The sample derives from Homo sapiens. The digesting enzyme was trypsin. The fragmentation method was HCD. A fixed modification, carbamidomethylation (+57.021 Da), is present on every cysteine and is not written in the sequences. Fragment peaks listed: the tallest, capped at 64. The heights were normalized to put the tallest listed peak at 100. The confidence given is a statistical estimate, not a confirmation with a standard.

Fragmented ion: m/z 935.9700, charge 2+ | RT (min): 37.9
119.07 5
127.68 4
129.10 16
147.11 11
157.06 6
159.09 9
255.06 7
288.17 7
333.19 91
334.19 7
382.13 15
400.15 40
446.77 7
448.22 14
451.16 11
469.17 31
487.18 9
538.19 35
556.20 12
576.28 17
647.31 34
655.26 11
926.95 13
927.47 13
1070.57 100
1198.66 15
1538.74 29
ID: (pyro)-QNSSSSVKPVQVAGADWK (0.99)
Modifications: cyclisation to pyroglutamate on the N-terminus
Calculated mass: 1869.9221 Da
Backbone bonds with an ion: 9 of 17
Source protein: Apoptosis-stimulating of p53 protein 1 (PPP1R13B, Q96KQ4)
Protein positions: 394-411
Species: Homo sapiens
Peak labels: {"129.10": "y1-18", "147.11": "y1", "159.09": "immonium W", "333.19": "y2", "382.13": "b4-18", "400.15": "b4", "448.22": "y3", "469.17": "b5-18", "487.18": "b5", "556.20": "b6-18", "576.28": "y5", "647.31": "y6", "655.26": "b7-18", "1070.57": "y10", "1198.66": "y11", "1538.74": "b16"}